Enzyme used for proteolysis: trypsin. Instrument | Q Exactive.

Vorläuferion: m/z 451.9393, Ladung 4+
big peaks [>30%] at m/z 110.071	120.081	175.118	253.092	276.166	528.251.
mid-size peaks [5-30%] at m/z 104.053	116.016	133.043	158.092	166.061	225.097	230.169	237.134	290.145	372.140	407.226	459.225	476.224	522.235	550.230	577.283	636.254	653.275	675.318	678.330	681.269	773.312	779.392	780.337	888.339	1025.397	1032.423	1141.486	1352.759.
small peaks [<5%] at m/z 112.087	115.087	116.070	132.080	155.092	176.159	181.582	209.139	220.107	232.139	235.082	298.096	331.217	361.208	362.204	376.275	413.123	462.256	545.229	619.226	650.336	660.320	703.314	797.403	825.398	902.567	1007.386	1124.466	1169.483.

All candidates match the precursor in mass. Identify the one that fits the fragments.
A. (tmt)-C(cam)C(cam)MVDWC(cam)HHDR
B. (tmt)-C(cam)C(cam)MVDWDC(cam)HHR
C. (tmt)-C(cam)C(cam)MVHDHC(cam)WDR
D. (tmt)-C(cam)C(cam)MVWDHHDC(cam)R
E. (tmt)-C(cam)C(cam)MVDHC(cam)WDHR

Pick C, (tmt)-C(cam)C(cam)MVHDHC(cam)WDR.

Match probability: 99%
Fragment annotation:
110.07: imm. H
175.12: y1+
253.09: internal-HD
550.23: b2+
104.05: imm. M
773.31: y5+
133.04: imm. C(cam)
636.25: y4+
681.27: b3+
1025.40: y7+
522.24: a2+
888.34: y6+
476.22: y3+
290.15: y2+
1032.42: b6+
230.17: intact tag
780.34: b4+
225.10: internal-HD-CO
1141.49: a7+
653.28: a3+
237.13: internal-VH
158.09: y1-NH3+
362.20: a1+
112.09: imm. R-NH3
1007.39: y7-H2O+
1124.47: y8+
209.14: internal-VH-CO
619.23: y4-NH3+
298.10: internal-HC(cam)
1169.48: b7+
413.12: internal-DHC(cam)